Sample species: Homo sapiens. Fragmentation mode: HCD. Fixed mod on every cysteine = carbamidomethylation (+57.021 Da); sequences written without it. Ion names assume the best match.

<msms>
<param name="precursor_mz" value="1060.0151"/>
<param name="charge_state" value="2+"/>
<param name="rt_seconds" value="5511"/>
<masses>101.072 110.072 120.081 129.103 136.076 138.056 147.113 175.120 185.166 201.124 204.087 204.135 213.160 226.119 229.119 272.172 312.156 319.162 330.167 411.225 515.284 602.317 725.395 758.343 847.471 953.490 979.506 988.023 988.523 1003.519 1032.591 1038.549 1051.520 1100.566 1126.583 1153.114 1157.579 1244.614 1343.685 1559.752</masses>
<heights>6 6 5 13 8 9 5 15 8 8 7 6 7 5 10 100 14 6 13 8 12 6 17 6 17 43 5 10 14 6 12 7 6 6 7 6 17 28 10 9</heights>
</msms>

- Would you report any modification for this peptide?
  The answer is no.

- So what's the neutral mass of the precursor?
  Take the m/z, subtract 1.00728, multiply what remains by 2, and you get 2118.016 Da.

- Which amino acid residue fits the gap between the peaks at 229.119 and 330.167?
  Taking the difference yields 101.048, in agreement with threonine (T), residue mass 101.048.

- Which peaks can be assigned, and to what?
  immonium Q (101.072), immonium F (120.081), y1 (175.120), a2 (201.124), internal-PQ (226.119), b2 (229.119), y2 (272.172), b3-H2O (312.156), b3 (330.167), b4-H2O (411.225), y6 (725.395), b7-H2O (758.343), y8 (953.490), y9 (1100.566), y10 (1157.579), y11 (1244.614), y12 (1343.685), y14 (1559.752)

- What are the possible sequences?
  VETVMSEVSGFPMPQLDPR (prob. 99%)

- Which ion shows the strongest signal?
  That peak, m/z 272.172, is y2: the last 2 residues (PR), charge 1+.